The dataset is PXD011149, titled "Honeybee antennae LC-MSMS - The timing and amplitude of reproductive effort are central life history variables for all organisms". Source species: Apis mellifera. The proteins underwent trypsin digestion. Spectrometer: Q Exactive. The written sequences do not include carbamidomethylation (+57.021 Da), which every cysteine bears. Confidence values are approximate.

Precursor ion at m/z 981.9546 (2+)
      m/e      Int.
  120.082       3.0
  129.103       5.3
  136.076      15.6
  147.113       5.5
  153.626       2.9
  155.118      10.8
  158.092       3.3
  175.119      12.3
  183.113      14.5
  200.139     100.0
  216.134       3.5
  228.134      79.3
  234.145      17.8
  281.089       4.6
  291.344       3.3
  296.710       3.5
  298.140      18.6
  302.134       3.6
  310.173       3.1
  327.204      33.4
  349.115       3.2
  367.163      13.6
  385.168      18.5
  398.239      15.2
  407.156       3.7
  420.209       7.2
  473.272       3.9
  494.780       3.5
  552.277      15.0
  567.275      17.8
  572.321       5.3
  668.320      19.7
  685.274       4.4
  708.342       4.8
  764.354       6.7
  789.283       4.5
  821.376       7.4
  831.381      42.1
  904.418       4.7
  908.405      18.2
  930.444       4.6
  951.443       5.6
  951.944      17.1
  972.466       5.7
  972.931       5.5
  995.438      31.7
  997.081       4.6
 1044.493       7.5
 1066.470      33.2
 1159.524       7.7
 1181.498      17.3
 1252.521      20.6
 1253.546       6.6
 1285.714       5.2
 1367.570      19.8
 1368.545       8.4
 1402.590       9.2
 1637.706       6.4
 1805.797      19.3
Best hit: NIVAYDQDNVYTFADSK
Match confidence: confident
Lower-ranked matches: none in contention
Modifications: none
Theoretical neutral mass: 1961.9007 Da
Bonds covered: 13 of 16
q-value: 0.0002
Organism: Apis mellifera
Peaks accounted for: 120.082 (immonium F), 129.103 (y1-H2O), 136.076 (immonium Y), 147.113 (y1), 200.139 (a2), 216.134 (y2-H2O), 228.134 (b2), 234.145 (y2), 310.173 (b3-NH3), 327.204 (b3), 398.239 (b4), 407.156 (int YDQ), 420.209 (y4), 567.275 (y5), 668.320 (y6), 831.381 (y7), 930.444 (y8), 1044.493 (y9), 1159.524 (y10), 1402.590 (y12)